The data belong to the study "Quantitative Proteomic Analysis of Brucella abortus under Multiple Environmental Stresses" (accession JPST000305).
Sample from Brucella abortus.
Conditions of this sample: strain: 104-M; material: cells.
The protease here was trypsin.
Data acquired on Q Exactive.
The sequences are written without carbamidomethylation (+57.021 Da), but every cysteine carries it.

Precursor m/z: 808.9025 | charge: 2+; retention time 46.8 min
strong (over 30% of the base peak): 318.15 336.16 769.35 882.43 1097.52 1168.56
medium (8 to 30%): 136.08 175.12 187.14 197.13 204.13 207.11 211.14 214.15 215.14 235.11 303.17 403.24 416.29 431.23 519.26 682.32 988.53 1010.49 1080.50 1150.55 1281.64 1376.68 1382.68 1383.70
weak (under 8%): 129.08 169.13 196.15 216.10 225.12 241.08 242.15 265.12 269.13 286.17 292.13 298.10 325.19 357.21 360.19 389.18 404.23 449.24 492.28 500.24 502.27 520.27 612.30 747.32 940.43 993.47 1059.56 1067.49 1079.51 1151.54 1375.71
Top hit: AYTLASQLSYSEQR, probability 99%
Mods: none
Chemical formula: C70H109N19O25
Monoisotopic mass: 1615.7842 Da
Bond coverage: 11 of 13
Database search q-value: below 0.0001
Protein: Branched-chain amino acid ABC transporter, ATP-binding protein (BruAb2_0027, Q57A55)
Position in protein: 142-155
Protein's organism: Brucella abortus
Peaks accounted for: Imm-Y = 136.08; y1 = 175.12; int(TL-28) = 187.14; int(TL-18) = 197.13; a2 = 207.11; int(QL-28) = 214.15; int(TL) = 215.14; int(SQ) = 216.10; b2 = 235.11; int(QL) = 242.15; int(YT) = 265.12; y2 = 303.17; b3-18 = 318.15; b3 = 336.16; b4-18 = 431.23; b4 = 449.24; b5-18 = 502.27; y4 = 519.26; y5 = 682.32; y6 = 769.35; y7 = 882.43; y8-17 = 993.47; y8 = 1010.49; y9-18 = 1079.51; y9-17 = 1080.50; y9 = 1097.52; y10-18 = 1150.55; y10-17 = 1151.54; y10 = 1168.56; y11 = 1281.64; y12 = 1382.68